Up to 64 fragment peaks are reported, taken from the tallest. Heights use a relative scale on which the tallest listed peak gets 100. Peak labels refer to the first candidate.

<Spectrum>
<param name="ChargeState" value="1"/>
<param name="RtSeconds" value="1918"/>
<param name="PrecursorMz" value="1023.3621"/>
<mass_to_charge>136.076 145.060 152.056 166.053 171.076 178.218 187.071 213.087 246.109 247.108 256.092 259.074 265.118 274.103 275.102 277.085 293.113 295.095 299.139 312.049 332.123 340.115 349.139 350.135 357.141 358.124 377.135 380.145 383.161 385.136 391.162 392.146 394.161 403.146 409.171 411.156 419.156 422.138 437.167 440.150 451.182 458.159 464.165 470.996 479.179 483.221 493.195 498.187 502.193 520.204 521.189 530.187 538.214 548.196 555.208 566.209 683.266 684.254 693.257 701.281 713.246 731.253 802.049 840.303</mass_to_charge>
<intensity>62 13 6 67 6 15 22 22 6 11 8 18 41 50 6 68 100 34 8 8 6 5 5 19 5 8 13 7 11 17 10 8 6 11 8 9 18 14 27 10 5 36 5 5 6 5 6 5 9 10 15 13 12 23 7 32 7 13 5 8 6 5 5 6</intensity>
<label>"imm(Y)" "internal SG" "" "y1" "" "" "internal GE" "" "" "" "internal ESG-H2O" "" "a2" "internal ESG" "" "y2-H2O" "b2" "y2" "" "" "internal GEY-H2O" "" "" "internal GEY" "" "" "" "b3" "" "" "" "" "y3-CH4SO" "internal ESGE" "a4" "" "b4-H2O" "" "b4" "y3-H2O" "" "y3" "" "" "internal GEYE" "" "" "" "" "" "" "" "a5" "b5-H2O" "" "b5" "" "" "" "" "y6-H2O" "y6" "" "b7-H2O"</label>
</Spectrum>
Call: YESGEYEM[Oxidation]
Assignment confidence: very high, 99%
Competing matches: none in contention
PTMs: oxidation on M8
Formula: C43H58N8O19S
Calculated monoisotopic mass: 1022.3539 Da
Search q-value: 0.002
Organism: Homo sapiens
Residues whose order the peaks leave open: Y1-E2

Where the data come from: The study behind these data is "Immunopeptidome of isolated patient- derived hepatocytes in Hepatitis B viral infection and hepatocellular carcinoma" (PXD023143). The sample originates from Homo sapiens. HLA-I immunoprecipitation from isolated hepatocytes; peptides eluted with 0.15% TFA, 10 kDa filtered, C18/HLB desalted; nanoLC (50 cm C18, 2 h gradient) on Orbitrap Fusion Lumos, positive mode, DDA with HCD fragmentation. The sample: extract: HLA-I bound peptides (immunoprecipitation). Measurement was carried out with no protease digestion. Mass spectrometer Orbitrap Fusion Lumos, fragmentation HCD.